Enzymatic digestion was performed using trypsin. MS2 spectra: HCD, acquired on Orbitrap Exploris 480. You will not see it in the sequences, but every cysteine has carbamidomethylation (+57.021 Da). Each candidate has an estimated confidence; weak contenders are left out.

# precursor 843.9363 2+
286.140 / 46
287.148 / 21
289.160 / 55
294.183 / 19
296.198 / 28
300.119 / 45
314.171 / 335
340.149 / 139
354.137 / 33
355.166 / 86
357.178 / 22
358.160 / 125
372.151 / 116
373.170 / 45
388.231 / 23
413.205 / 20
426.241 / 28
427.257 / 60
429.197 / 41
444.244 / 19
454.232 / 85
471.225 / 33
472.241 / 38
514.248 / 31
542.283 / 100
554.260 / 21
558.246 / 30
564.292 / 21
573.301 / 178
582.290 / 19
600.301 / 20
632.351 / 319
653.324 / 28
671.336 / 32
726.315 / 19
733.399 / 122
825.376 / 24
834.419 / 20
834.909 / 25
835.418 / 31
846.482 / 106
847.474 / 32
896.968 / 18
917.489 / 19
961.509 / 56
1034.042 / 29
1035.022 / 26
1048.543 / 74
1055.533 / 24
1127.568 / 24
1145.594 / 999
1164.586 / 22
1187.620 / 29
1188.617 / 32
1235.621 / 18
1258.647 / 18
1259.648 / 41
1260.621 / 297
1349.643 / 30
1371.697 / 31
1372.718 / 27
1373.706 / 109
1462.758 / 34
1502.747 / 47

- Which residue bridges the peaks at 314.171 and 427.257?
  With a residue mass of 113.084, leucine or isoleucine (L/I) matches the gap of 113.086.

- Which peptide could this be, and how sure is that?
  * AIELDPSDLTPFVNR, 0.99

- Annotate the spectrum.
  m/z 289.160: y2
m/z 300.119: internal DPS
m/z 314.171: b3
m/z 340.149: internal ELD-H2O
m/z 358.160: internal ELD
m/z 388.231: y3
m/z 413.205: internal LDPS
m/z 427.257: b4
m/z 514.248: internal PSDLT
m/z 542.283: b5
m/z 564.292: y10-H2O++
m/z 573.301: y10++
m/z 632.351: y5
m/z 733.399: y6
m/z 835.418: precursor-NH3++
m/z 846.482: y7
m/z 961.509: y8
m/z 1048.543: y9
m/z 1055.533: b10
m/z 1145.594: y10
m/z 1260.621: y11
m/z 1373.706: y12
m/z 1502.747: y13